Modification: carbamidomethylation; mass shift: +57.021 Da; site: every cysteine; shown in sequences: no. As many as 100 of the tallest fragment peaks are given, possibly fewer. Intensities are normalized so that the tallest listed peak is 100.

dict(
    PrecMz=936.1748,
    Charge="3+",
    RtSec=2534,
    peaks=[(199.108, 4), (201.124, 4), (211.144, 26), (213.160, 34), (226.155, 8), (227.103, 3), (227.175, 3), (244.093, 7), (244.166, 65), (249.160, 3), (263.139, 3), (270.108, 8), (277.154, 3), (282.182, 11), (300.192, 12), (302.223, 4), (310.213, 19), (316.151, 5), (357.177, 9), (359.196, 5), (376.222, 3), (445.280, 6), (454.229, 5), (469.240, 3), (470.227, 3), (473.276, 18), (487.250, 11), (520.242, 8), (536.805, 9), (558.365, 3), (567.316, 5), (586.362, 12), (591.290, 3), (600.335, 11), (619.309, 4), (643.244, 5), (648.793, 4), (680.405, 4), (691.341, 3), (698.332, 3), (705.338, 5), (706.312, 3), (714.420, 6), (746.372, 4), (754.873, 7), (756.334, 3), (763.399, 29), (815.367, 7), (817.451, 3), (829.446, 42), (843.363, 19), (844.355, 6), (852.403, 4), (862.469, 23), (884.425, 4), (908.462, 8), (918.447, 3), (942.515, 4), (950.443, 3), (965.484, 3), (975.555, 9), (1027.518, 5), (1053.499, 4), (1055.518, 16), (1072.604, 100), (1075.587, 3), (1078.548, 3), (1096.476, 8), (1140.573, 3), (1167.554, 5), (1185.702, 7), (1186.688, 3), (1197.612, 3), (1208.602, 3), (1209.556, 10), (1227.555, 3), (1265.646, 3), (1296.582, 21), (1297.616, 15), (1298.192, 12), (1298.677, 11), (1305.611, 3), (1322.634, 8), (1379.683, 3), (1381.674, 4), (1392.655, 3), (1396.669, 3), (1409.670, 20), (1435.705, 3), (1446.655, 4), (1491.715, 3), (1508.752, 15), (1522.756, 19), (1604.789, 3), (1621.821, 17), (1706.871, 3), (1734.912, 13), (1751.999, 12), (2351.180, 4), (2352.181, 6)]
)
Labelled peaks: int. SL = 201.124, int. PL = 211.144, b2 = 213.160, y2-18 = 226.155, int. LI = 227.175, int. EN = 244.093, y2 = 244.166, int. YI-28 = 249.160, int. VY = 263.139, int. YI = 277.154, b3-18 = 282.182, b3 = 300.192, int. PLV = 310.213, int. SLD = 316.151, int. LNE = 357.177, y3 = 359.196, int. LVY = 376.222, int. PLNE = 454.229, y4-18 = 469.240, y4-17 = 470.227, int. PLVY = 473.276, y4 = 487.250, int. YIQD = 520.242, y9^2 = 536.805, int. PLNEL = 567.316, int. PLVYI = 586.362, y5 = 600.335, y12^2 = 714.420, y6-17 = 746.372, b13^2 = 754.873, y6 = 763.399, y7 = 862.469, b8 = 918.447, y8 = 975.555, a9 = 1027.518, b9 = 1055.518, y9 = 1072.604, y18^2 = 1075.587, y10 = 1185.702, y20^2 = 1197.612, b11 = 1265.646, b12 = 1379.683, b13-17 = 1491.715, b13 = 1508.752, b14-17 = 1604.789, b14 = 1621.821, b15 = 1734.912, y15 = 1751.999
Likeliest peptide: IVSLDENFHPLNELIPLVYIQDPK
Confidence: 0.99
Theoretical neutral mass: 2805.4953 Da | Precursor error: +2.6 ppm | Bond coverage: 18 of 23 | From protein: Alpha-2-macroglobulin (LOC103669158, A0A384CLK6) | Residues: 173-196 | Residues the ladder does not order: I1-V2, D5-E6, N7-F8, P10-L11, P23-K24

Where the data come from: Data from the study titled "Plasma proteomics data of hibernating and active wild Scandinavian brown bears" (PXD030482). Organism of origin: Ursus arctos arctos. The sample: material: blood plasma (EDTA); extract: 50K MWCO filter permeate. Protease: trypsin. Fragmentation: HCD; instrument: Q Exactive HF.